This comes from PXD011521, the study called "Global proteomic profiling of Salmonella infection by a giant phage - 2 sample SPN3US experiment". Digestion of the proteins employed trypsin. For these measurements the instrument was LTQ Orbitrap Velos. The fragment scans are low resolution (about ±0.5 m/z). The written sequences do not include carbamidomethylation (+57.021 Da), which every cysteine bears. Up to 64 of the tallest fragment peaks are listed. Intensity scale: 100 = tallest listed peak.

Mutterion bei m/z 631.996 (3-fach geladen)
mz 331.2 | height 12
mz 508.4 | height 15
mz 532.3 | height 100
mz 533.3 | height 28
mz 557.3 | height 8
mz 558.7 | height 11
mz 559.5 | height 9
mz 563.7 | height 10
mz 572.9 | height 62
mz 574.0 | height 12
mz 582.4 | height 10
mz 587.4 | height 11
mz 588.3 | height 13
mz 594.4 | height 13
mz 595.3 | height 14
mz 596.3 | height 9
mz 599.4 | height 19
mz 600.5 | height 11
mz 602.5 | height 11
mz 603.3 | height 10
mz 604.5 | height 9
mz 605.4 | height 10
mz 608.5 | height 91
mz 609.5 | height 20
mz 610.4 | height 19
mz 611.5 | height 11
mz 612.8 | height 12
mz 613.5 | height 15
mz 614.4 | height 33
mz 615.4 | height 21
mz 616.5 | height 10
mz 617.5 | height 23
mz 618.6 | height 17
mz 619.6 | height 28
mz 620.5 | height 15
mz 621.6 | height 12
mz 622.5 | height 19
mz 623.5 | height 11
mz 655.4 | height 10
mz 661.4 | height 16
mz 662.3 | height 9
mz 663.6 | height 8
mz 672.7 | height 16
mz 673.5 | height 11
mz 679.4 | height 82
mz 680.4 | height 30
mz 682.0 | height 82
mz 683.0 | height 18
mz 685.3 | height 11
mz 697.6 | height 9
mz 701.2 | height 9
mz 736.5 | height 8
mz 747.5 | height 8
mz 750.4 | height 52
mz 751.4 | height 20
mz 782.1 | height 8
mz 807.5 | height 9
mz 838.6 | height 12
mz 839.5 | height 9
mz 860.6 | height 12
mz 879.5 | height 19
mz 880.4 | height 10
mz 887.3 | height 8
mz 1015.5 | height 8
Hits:
1. KPFAAVASDGAEAFPFLR (90%)
Mods: none | Bond coverage: 8 of 17 | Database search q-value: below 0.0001 | Neutral mass: 1892.966 Da | Order not fixed by the main ion series: K1-V6, S8-D9, G10-A11, P15-L17
Ions assigned:
y4+: 532.3
b13++: 608.5
y5+: 679.4
b14++: 682.0
b12++: 572.9
y6+: 750.4
b6+: 614.4
y5+ M+1: 680.4
y4+ M+1: 533.3
y6+ M+1: 751.4
y7+: 879.5
y5-H2O+: 661.4
b11++: 508.4
b17++: 860.6
b7+: 685.3
y11++: 605.4
y7+ M+1: 880.4
b11+: 1015.5
b9+: 887.3